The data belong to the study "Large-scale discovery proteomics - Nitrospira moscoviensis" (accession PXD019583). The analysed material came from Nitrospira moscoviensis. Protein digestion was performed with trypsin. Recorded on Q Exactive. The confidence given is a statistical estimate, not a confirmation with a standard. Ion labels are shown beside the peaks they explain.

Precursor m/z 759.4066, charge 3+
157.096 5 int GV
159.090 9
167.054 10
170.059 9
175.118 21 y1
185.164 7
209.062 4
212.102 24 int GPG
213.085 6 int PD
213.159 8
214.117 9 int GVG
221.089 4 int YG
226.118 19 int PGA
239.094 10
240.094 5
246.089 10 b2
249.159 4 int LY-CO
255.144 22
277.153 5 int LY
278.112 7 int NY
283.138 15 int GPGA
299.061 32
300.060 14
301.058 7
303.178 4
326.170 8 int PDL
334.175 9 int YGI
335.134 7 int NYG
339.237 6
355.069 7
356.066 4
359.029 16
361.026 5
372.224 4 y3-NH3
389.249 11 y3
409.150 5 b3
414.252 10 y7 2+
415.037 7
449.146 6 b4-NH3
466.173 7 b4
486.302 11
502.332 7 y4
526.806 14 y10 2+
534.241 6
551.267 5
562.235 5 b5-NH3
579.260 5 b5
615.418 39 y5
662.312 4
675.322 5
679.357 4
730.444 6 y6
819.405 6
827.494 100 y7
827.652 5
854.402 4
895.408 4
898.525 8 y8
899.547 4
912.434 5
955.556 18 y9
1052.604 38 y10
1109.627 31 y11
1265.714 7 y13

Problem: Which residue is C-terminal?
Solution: R = arginine.

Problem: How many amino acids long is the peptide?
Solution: A total of 22 residues.

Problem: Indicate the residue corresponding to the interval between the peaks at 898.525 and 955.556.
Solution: Here the gap is 57.031, a match for glycine (G) with its residue mass of 57.021.

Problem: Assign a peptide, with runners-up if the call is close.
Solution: MNYGILYGVGVGPGAPDLITLR
How sure: 99%
Lower-ranked matches: -

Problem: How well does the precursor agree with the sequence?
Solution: The calculated m/z comes out at 759.4084, for an error of -2.4 ppm.

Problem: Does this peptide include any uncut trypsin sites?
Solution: No missed sites.

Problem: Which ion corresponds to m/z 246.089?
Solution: The peak at m/z 246.089 is assigned to b2, which represents the first 2 residues (MN), charge 1+.